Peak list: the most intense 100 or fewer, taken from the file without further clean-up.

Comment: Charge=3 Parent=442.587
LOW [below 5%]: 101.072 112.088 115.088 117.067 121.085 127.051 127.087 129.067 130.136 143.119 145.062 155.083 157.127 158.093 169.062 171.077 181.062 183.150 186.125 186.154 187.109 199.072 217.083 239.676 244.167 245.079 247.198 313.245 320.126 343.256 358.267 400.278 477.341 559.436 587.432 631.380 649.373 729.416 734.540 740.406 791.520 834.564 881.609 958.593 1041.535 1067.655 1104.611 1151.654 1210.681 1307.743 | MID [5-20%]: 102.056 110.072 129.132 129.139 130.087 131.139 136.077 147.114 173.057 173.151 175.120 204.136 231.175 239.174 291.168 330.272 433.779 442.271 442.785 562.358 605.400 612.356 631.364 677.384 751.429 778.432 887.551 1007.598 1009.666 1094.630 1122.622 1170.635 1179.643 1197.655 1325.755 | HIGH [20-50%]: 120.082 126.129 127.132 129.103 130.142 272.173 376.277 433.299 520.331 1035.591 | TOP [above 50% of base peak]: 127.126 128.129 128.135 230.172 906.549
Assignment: K[TMT6plex]FGDESGK[TMT6plex] (prob. 0.45); or [TMT6plex]-KFGDESGK[TMT6plex] (prob. 0.25)
Same sequence; the site is what is uncertain.
Fragment matches (top candidate): immonium E = 102.056, immonium F = 120.082, immonium F M+1 = 121.085, reporter ion = 126.129, reporter ion = 127.126, reporter ion = 127.132, reporter ion = 128.129, reporter ion = 128.135, reporter ion = 129.132, reporter ion = 129.139, reporter ion = 130.136, reporter ion = 130.142, reporter ion = 131.139, whole tag = 230.172, whole tag M+1 = 231.175, b2-H2O^2+ = 244.167, FGD internal = 320.126, a1 = 330.272, y1-H2O = 358.267, y1 = 376.277, y2 = 433.299, a2 = 477.341, y3 = 520.331, b3 = 562.358, y4-H2O = 631.364, y4 = 649.373, b4 = 677.384, parent = 1325.755

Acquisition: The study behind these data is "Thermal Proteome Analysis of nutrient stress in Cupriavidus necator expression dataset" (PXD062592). The sample was sourced from Cupriavidus necator H16. Proteins were subjected to digestion with trypsin. Acquired on Q Exactive. Fragment m/z values are singly charged equivalents where a charge could be assigned, and as recorded otherwise.